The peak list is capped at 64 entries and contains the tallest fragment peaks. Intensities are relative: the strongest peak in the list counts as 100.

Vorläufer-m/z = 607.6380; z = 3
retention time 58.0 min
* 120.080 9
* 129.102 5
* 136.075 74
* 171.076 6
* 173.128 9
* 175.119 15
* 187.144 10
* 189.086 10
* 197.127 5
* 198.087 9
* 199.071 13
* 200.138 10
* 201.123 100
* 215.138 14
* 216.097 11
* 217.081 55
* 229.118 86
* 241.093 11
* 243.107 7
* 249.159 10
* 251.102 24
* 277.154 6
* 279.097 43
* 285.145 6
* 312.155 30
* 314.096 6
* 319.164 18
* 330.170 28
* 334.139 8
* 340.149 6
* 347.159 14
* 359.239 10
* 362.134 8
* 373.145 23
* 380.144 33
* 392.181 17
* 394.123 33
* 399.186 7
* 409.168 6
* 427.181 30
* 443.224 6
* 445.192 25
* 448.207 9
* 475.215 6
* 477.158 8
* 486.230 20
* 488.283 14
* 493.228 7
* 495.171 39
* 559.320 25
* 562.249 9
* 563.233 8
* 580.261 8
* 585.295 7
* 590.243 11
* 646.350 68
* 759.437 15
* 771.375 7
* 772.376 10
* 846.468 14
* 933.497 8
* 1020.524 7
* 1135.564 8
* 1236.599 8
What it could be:
- [Carbamyl]-SQNIVTDSSSLSAEAIR - 0.30
Measured neutral mass: 1819.892 Da
What each peak is:
  175.119 y1
  241.093 b2-H2O
  359.239 y3
  373.145 b3
  486.230 b4
  488.283 y4
  559.320 y5
  585.295 b5
  646.350 y6
  759.437 y7
  846.468 y8
  933.497 y9
  1020.524 y10
  1135.564 y11
  1236.599 y12

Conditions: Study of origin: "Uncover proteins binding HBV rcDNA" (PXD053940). The sample originates from Homo sapiens. Sample conditions: strain: HepG2-NTCP-K7; material: cell extract; time: 5 min; extract: streptavidin bead pull-down, urea elution. For digestion, trypsin was used. Fragmentation: HCD; instrument: Orbitrap Exploris 480.